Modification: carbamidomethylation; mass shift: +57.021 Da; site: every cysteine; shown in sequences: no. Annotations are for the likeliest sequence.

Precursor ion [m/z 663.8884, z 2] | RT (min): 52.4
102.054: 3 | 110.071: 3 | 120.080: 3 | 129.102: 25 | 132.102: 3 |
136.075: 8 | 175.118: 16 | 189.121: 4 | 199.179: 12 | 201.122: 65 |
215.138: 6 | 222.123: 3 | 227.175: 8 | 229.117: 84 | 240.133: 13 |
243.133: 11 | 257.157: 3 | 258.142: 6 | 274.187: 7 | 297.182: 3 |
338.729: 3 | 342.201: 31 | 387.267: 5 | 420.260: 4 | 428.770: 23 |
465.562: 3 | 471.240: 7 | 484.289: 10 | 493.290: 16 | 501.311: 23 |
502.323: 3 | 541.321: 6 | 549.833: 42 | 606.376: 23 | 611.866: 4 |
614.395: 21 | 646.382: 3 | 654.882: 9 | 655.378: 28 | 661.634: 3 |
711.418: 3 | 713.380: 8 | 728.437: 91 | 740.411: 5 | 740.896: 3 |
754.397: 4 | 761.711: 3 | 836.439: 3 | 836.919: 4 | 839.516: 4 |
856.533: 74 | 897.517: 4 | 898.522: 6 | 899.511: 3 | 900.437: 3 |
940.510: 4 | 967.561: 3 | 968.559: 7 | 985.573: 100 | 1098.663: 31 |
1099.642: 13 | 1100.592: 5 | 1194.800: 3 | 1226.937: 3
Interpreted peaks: y1 = 175.118 | y2 = 274.187 | y3 = 387.267 | y4 = 501.311 | y5 = 614.395 | y6 = 728.437 | y7 = 856.533 | y7++ = 428.770 | y8 = 985.573 | y8++ = 493.290 | y9 = 1098.663 | y9++ = 549.833 | y10++ = 606.376 | b2 = 229.117 | b3 = 342.201 | b4 = 471.240 | b6 = 713.380 | b8 = 940.510 | y2-NH3 = 257.157 | y4-NH3 = 484.289 | y6-NH3 = 711.418 | y7-NH3++ = 420.260 | y8-H2O = 967.561 | y9-NH3++ = 541.321 | a2 = 201.122 | precursor-H2O++ = 654.882 | precursor-NH3++ = 655.378 | internal LL-CO = 199.179 | internal LE-CO = 215.138 | internal LL = 227.175 | internal EK-H2O = 240.133 | internal LE = 243.133 | internal EK = 258.142 | imm(E) = 102.054
Assignment: DLLEKNINIVR (99%)
Mass error: -3.4 ppm | Explained intensity: 85% | Bond coverage: 10 of 10 | Neutral mass: 1325.762 Da | Residues whose order the peaks leave open: none

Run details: The sample derives from Homo sapiens. Ion dissociation was performed by HCD.